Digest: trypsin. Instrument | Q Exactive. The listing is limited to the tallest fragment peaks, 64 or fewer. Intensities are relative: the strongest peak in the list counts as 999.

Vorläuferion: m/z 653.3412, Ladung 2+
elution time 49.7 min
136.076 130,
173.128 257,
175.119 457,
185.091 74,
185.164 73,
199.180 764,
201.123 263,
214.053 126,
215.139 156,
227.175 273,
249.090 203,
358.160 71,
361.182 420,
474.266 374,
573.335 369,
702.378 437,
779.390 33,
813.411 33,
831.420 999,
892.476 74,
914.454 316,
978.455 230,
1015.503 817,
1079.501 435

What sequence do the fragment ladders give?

Precursor at m/z 653.3412 and 2+, hence neutral mass 1304.668 Da.

Here is the y series, read from the C-terminus and starting from water plus a proton (19.018):
y1 175.119: +156.101 = R
y? 361.182: +186.063 = tentatively W, or A + D, or E + G, order unknown
y? 474.266: +113.084 = L/I
y? 573.335: +99.069 = V
y? 702.378: +129.043 = E
y? 831.420: +129.042 = E
y? 978.455: +147.035 = M(+15.99)
y? 1079.501: +101.046 = T
Taking the last y ion from MH+ leaves 226.17 = a gap consistent with L/I + L/I

That gives [gap 226.17]TM(ox)EEVL[gap 186.063]R; these steps do not settle the rest. Any L could be I.

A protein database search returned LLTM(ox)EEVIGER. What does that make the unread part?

- LL: calculated 226.168, observed 226.17
- GE: calculated 186.064, observed 186.063
The peptide's calculated mass is 1304.665 Da.

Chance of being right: 0.99
Interpreted peaks:
ion	m/z
y7	831.420
y9-CH4SO	1015.503
a2	199.180
y1	175.119
y6	702.378
y9	1079.501
y3	361.182
y4	474.266
y5	573.335
y8-CH4SO	914.454
b2	227.175
y8	978.455
int. TM(ox)	249.090
int. LT	215.139
int. EEV	358.160
y7-H2O	813.411